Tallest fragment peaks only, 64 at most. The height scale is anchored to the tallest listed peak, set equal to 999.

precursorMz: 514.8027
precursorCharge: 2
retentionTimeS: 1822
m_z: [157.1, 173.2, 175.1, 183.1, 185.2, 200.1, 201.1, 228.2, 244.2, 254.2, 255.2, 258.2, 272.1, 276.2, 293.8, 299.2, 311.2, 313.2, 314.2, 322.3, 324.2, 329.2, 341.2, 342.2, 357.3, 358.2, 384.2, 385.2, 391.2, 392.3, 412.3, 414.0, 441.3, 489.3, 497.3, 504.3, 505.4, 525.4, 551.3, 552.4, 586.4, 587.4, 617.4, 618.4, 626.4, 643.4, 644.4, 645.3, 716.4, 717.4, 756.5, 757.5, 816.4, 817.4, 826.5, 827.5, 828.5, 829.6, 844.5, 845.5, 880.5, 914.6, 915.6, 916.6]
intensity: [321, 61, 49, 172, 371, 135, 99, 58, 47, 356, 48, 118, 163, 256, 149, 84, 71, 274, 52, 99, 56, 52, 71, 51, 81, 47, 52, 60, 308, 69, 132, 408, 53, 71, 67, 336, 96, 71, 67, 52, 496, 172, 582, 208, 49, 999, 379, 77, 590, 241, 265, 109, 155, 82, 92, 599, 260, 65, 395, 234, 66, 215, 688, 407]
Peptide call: IAQVLIDEK - 0.99
Mods: none
Chemical formula: C46H81N11O15
Theoretical neutral mass: 1027.5914 Da
Precursor mass error: -0.5 ppm
Bonds covered: 7 of 8
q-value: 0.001
Neutral mass: 1027.591 Da
Fragment assignments: 157.1 is a2, 185.2 is b2, 258.2 is y2-H2O, 276.2 is y2, 313.2 is b3, 391.2 is y3, 392.3 is y3 13C, 412.3 is b4, 504.3 is y4, 505.4 is y4 13C, 525.4 is b5, 617.4 is y5, 618.4 is y5 13C, 716.4 is y6, 717.4 is y6 13C, 826.5 is y7-H2O, 844.5 is y7, 845.5 is y7 13C, 915.6 is y8, 916.6 is y8 13C

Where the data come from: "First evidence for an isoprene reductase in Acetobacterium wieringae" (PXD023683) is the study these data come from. Experimental condition: organism: enrichment culture (Acetobacterium wieringae and Comamonas sp.); material: cells; medium: H2/bicarbonate minimal medium; treatment: isoprene; time: 10 days. Protein cleavage by trypsin. Setup: Orbitrap Fusion Lumos, HCD. Fragment m/z values are accurate only to about 0.5.